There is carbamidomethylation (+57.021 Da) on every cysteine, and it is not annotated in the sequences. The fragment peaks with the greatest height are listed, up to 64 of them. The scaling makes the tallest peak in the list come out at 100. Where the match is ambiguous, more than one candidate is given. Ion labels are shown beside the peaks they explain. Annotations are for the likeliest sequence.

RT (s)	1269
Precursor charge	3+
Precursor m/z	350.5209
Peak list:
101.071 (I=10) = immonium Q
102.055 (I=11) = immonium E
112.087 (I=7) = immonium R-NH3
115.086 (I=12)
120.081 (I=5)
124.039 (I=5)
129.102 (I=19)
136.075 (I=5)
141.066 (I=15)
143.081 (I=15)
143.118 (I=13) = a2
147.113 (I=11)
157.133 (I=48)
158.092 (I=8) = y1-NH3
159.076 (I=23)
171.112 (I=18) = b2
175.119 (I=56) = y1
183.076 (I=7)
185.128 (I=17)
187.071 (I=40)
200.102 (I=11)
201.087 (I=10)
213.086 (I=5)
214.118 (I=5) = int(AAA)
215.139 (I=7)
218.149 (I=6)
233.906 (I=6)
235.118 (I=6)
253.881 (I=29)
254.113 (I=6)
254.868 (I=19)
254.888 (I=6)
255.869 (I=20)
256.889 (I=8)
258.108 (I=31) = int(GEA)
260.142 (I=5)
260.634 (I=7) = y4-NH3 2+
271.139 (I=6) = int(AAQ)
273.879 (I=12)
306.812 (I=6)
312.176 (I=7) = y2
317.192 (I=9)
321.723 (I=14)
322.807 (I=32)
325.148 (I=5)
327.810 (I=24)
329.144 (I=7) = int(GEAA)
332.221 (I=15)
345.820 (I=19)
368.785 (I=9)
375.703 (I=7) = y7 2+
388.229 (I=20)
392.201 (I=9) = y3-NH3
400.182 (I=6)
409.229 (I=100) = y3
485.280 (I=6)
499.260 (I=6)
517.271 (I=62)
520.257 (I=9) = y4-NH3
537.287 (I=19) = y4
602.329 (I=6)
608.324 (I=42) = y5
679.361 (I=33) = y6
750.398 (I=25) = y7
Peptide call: LGEAAAQPHR [99%]
Mods: none
Calculated monoisotopic mass: 1048.5414 Da
Backbone bonds with an ion: 8 of 9
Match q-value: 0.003
Order not fixed by the main ion series: L1-G2

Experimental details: The digesting enzyme was trypsin. Instrument | Q Exactive HF.